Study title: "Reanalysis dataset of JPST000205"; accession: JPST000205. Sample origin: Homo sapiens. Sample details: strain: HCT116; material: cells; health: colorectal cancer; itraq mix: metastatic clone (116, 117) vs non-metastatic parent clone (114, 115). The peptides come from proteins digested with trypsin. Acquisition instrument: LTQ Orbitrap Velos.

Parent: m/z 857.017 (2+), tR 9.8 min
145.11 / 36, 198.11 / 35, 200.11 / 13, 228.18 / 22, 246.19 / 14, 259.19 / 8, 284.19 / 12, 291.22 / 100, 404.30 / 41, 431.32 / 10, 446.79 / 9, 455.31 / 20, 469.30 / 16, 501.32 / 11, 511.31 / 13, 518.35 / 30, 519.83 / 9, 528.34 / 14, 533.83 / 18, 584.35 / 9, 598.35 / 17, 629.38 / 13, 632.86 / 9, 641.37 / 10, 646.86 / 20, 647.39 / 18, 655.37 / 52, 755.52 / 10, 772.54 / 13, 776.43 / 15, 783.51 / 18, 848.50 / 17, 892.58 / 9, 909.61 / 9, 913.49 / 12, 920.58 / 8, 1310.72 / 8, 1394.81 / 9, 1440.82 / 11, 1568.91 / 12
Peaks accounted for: 291.22 (y1); 655.37 (b8++); 404.30 (y2); 145.11 (tag ion); 518.35 (y3); 646.86 (b8-NH3++); 533.83 (b6++); 783.51 (b4-NH3); 647.39 (y4); 598.35 (b7++); 848.50 (p-NH3++); 469.30 (b5++); 776.43 (y5); 528.34 (b3); 629.38 (y4-H2O); 511.31 (b3-NH3); 913.49 (y6); 501.32 (y3-NH3); 641.37 (y8-H2O++); 584.35 (y7-H2O++); 1394.81 (y9-H2O); 920.58 (b5-NH3)
Putative IDs: {"(+144.10)-RLNK(+144.10)HEENLK(+144.10)": 0.90}
Modifications: an iTRAQ 4-plex tag on the N-terminus, an iTRAQ 4-plex tag on K4 and an iTRAQ 4-plex tag on K10
Molecular formula: C66[13C]9H129N22[15N]3O20
Bonds covered: 7 of 9
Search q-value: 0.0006
Source protein: Large ribosomal subunit protein uL29 (RPL35, P42766)
Precursor neutral mass: 1712.019 Da